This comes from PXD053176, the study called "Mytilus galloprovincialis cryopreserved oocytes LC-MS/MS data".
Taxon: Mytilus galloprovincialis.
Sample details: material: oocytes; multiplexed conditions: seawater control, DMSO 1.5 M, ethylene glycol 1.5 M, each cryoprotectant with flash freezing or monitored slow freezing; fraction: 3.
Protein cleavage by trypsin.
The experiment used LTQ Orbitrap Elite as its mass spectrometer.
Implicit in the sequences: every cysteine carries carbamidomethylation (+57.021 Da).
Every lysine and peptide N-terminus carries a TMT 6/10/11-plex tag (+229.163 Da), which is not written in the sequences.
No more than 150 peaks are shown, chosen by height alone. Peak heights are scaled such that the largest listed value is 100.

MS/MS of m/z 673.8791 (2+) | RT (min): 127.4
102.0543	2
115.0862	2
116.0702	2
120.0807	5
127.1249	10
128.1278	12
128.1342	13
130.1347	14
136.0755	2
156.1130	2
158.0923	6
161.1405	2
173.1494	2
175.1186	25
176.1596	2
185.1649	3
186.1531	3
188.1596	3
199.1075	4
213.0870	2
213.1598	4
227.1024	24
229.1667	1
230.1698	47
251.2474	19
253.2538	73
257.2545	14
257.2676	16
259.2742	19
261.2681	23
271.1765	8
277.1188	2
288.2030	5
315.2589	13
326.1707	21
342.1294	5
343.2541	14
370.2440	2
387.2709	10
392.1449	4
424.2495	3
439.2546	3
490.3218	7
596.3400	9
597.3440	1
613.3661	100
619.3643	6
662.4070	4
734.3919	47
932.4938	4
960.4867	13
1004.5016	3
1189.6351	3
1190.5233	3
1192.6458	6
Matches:
* IFEDPEVIR - 0.99
Elemental formula: C59[13C]4H100N13[15N]O18
Monoisotopic mass: 1345.7445 Da
Precursor error: -0.6 ppm
Explained intensity: 69%
Bond coverage: 7 of 8
Source protein: Eukaryotic translation initiation factor 3 subunit E (MGAL_10B018328, A0A8B6E095)
Taxon: Mytilus galloprovincialis
Annotated peaks: 175.1186 [y1], 288.2030 [y2], 387.2709 [y3], 613.3661 [y5], 1004.5016 [y8], 343.2541 [b1], 490.3218 [b2], 619.3643 [b3], 734.3919 [b4], 960.4867 [b6], 158.0923 [y1-NH3], 271.1765 [y2-NH3], 370.2440 [y3-NH3], 596.3400 [y5-NH3], 315.2589 [a1], 932.4938 [a6], 185.1649 [int VI-CO], 199.1075 [int PE-CO], 213.0870 [int DP], 213.1598 [int VI], 227.1024 [int PE], 277.1188 [int FE], 326.1707 [int PEV], 342.1294 [int EDP], 392.1449 [int FED], 439.2546 [int PEVI], 102.0543 [immonium E], 120.0807 [immonium F], 230.1698 [tag ion], 127.1249 [reporter ion], 128.1278 [reporter ion], 128.1342 [reporter ion], 130.1347 [reporter ion], 597.3440 [y5-NH3 13C]